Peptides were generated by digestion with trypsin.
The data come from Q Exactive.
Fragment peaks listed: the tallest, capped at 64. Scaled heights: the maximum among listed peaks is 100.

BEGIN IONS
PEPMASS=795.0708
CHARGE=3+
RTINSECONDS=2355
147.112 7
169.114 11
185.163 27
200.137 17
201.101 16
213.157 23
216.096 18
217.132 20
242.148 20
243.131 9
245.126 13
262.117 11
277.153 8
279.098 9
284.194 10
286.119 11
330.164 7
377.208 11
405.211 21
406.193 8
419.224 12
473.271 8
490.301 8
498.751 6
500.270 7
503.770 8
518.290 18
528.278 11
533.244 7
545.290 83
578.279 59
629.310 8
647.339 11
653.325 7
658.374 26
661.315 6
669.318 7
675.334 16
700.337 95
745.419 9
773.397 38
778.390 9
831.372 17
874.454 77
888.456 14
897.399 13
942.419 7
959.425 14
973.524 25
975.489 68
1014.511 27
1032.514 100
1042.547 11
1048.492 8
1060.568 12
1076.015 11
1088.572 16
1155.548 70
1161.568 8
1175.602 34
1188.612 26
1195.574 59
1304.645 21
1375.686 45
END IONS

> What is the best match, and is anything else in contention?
{"AKPTFSIEVSQYGTTDLPATEK": "99%"}

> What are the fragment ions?
1032.514 = y10 | 545.290 = y5 | 874.454 = b8 | 975.489 = y9 | 1195.574 = y11 | 773.397 = y7 | 1014.511 = y10-H2O | 658.374 = y6 | 1188.612 = b11 | 973.524 = b9 | 216.096 = int SQ | 200.137 = b2 | 1060.568 = b10 | 528.278 = b5-NH3 | 1042.547 = b10-H2O | 243.131 = int IE | 745.419 = b7 | 330.164 = int SIE | 147.112 = y1 | 653.325 = y12-H2O++

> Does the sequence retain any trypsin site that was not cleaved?
None were missed.

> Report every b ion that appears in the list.
b2, b7, b8, b9, b10 and b11.